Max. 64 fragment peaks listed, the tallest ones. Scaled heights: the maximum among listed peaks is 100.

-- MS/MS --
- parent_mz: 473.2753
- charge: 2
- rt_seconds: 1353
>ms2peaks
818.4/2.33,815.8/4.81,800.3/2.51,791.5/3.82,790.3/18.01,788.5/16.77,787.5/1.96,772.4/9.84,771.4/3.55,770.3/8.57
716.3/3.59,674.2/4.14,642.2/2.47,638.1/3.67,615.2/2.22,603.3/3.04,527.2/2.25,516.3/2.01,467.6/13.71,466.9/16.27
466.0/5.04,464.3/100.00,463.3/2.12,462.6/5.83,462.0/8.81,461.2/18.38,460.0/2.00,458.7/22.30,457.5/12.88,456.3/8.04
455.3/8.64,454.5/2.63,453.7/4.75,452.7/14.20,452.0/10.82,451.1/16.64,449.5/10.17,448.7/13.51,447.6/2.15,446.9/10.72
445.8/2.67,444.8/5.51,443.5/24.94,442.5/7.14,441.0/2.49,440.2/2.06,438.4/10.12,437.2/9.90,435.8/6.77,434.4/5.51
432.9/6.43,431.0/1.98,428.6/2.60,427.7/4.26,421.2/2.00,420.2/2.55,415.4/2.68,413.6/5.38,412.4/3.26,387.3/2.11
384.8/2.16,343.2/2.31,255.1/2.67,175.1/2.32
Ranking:
* (tmtpro)-GGPSAPR (good, 85%)
PTMs: a TMTpro tag on the N-terminus
Molecular formula: C34[13C]7H69N11[15N]2O12
Calculated mass: 944.5364 Da
Intensity explained: 22%
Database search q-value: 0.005
Organism: Homo sapiens
Order not shown by the fragments: G1-G2
Fragment matches: 175.1 y1, 343.2 y3, 464.3 prec-H2O^2, 516.3 b3, 527.2 y5, 603.3 b4, 674.2 b5

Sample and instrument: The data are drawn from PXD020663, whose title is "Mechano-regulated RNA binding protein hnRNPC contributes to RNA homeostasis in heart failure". The biological material was derived from Homo sapiens. For digestion, trypsin was used. Which instrument and fragmentation? Orbitrap Fusion Lumos and CID. Fragment masses are of low resolution, good to about 0.5 m/z.